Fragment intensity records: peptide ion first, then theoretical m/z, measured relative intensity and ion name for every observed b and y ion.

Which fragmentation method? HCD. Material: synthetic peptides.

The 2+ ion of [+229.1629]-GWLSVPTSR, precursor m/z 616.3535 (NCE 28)
```
mz[175.119]=0.580 "y1"
mz[287.192]=0.330 "b1"
mz[460.251]=0.420 "y4"
mz[473.271]=0.410 "b2"
mz[559.320]=0.090 "y5"
mz[586.355]=0.410 "b3"
mz[646.352]=0.440 "y6"
mz[673.387]=0.540 "b4"
mz[759.436]=0.370 "y7"
mz[772.456]=1.000 "b5"
mz[945.515]=0.140 "y8"
mz[970.556]=0.080 "b7"
mz[1057.588]=0.170 "b8"
```

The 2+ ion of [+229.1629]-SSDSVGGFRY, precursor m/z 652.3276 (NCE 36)
```
mz[182.081]=0.040 "y1"
mz[317.202]=0.140 "b1"
mz[338.182]=0.050 "y2"
mz[404.234]=0.060 "b2"
mz[485.251]=0.030 "y3"
mz[519.261]=0.870 "b3"
mz[542.272]=0.050 "y4"
mz[561.791]=0.330 "b9²⁺"
mz[599.294]=0.120 "y5"
mz[606.293]=0.510 "b4"
mz[698.362]=0.090 "y6"
mz[705.362]=0.310 "b5"
mz[762.383]=0.310 "b6"
mz[785.394]=1.000 "y7"
mz[819.405]=0.630 "b7"
mz[900.421]=0.070 "y8"
mz[966.473]=0.200 "b8"
mz[987.453]=0.210 "y9"
```

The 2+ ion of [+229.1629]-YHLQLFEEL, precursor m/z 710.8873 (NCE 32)
```
mz[132.102]=0.050 "y1"
mz[386.221]=1.000 "b4²⁺"
mz[393.234]=0.040 "b1"
mz[442.763]=0.700 "b5²⁺"
mz[516.297]=0.130 "b6²⁺"
mz[530.292]=0.170 "b2"
mz[537.255]=0.010 "y4"
mz[580.819]=0.230 "b7²⁺"
mz[643.377]=0.200 "b3"
mz[645.340]=0.090 "b8²⁺"
mz[771.435]=0.230 "b4"
mz[884.519]=0.140 "b5"
mz[1031.588]=0.050 "b6"
mz[1160.630]=0.030 "b7"
```

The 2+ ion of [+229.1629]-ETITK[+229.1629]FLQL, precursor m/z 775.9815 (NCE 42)
```
mz[132.102]=0.030 "y1"
mz[260.160]=0.060 "y2"
mz[359.213]=1.000 "b1"
mz[460.260]=0.840 "b2"
mz[516.329]=0.600 "b5²⁺"
mz[546.355]=0.060 "y7²⁺"
mz[573.345]=0.440 "b3"
mz[589.863]=0.570 "b6²⁺"
mz[646.405]=0.350 "b7²⁺"
mz[674.392]=0.340 "b4"
mz[710.434]=0.110 "b8²⁺"
mz[978.619]=0.120 "y6"
mz[1031.650]=0.020 "b5"
mz[1091.703]=0.040 "y7"
mz[1178.719]=0.020 "b6"
mz[1192.750]=0.040 "y8"
```

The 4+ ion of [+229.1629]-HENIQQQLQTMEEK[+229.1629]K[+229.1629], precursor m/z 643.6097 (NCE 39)
```
mz[184.118]=0.040 "b1²⁺"
mz[248.639]=0.100 "b2²⁺"
mz[305.661]=0.740 "b3²⁺"
mz[362.203]=0.210 "b4²⁺"
mz[367.229]=0.410 "b1"
mz[367.270]=0.080 "y2²⁺"
mz[376.276]=0.330 "y1"
mz[426.232]=0.170 "b5²⁺"
mz[431.792]=0.110 "y3²⁺"
mz[490.262]=0.100 "b6²⁺"
mz[496.272]=0.370 "b2"
mz[554.291]=0.040 "b7²⁺"
mz[561.833]=0.210 "y5²⁺"
mz[610.315]=1.000 "b3"
mz[610.833]=0.010 "b8²⁺"
mz[612.357]=0.310 "y6²⁺"
mz[676.386]=0.290 "y7²⁺"
mz[723.399]=0.460 "b4"
mz[732.928]=0.210 "y8²⁺"
mz[733.534]=0.030 "y2"
mz[796.958]=0.040 "y9²⁺"
mz[851.457]=0.330 "b5"
mz[860.987]=0.020 "y10²⁺"
mz[862.576]=0.040 "y3"
mz[979.516]=0.100 "b6"
mz[991.619]=0.060 "y4"
mz[1107.574]=0.040 "b7"
mz[1122.659]=0.070 "y5"
mz[1223.707]=0.060 "y6"
mz[1351.766]=0.020 "y7"
```

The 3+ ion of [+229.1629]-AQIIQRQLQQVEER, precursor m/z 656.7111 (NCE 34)
```
mz[175.119]=0.630 "y1"
mz[301.207]=0.130 "b1"
mz[304.162]=1.000 "y2"
mz[429.266]=0.200 "b2"
mz[433.204]=0.070 "y3"
mz[470.301]=0.200 "b6²⁺"
mz[534.330]=0.100 "b7²⁺"
mz[542.350]=0.360 "b3"
mz[590.872]=0.090 "b8²⁺"
mz[593.320]=0.030 "y9²⁺"
mz[654.901]=0.330 "b9²⁺"
mz[655.434]=0.390 "b4"
mz[660.331]=0.120 "y5"
mz[713.892]=0.060 "y11²⁺"
mz[718.930]=0.500 "b10²⁺"
mz[768.465]=0.310 "b11²⁺"
mz[770.434]=0.040 "y12²⁺"
mz[783.493]=0.080 "b5"
mz[788.390]=0.150 "y6"
mz[832.986]=0.780 "b12²⁺"
mz[834.463]=0.170 "y13²⁺"
mz[897.507]=0.270 "b13²⁺"
mz[901.474]=0.090 "y7"
mz[1029.532]=0.100 "y8"
```

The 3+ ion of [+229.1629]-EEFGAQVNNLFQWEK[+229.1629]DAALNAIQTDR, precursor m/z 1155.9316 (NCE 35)
```
mz[175.119]=0.890 "y1"
mz[290.146]=0.070 "y2"
mz[359.213]=0.410 "b1"
mz[391.194]=0.130 "y3"
mz[488.255]=0.640 "b2"
mz[519.252]=0.240 "y4"
mz[632.336]=0.130 "y5"
mz[635.324]=0.330 "b3"
mz[692.345]=0.370 "b4"
mz[703.373]=0.180 "y6"
mz[763.382]=0.500 "b5"
mz[772.933]=0.320 "y12²⁺"
mz[817.416]=0.260 "y7"
mz[837.455]=0.140 "y13²⁺"
mz[891.441]=0.840 "b6"
mz[930.500]=0.490 "y8"
mz[990.509]=0.440 "b7"
mz[994.524]=0.150 "y15²⁺"
mz[1001.537]=0.250 "y9"
mz[1068.058]=0.200 "y16²⁺"
mz[1072.575]=1.000 "y10"
mz[1104.552]=0.230 "b8"
mz[1124.600]=0.100 "y17²⁺"
mz[1140.097]=0.100 "b15²⁺"
mz[1181.621]=0.080 "y18²⁺"
mz[1187.601]=0.310 "y11"
mz[1197.610]=0.460 "b16²⁺"
mz[1218.595]=0.310 "b9"
mz[1233.129]=0.110 "b17²⁺"
mz[1238.643]=0.140 "y19²⁺"
mz[1268.647]=0.130 "b18²⁺"
mz[1288.177]=0.090 "y20²⁺"
mz[1325.189]=0.070 "b19²⁺"
mz[1331.679]=0.210 "b10"
mz[1352.206]=0.070 "y21²⁺"
mz[1382.211]=0.100 "b20²⁺"
mz[1387.725]=0.070 "y22²⁺"
mz[1416.235]=0.100 "y23²⁺"
mz[1417.729]=0.090 "b21²⁺"
mz[1474.271]=0.050 "b22²⁺"
mz[1478.748]=0.120 "b11"
mz[1489.770]=0.090 "y24²⁺"
mz[1538.301]=0.020 "b23²⁺"
mz[1544.859]=0.120 "y12"
mz[1554.291]=0.050 "y25²⁺"
mz[1588.824]=0.010 "b24²⁺"
mz[1606.806]=0.110 "b12"
mz[1646.338]=0.190 "b25²⁺"
mz[1673.902]=0.130 "y13"
mz[1792.886]=0.020 "b13"
mz[1859.981]=0.080 "y14"
mz[1921.928]=0.020 "b14"
mz[1988.040]=0.030 "y15"
```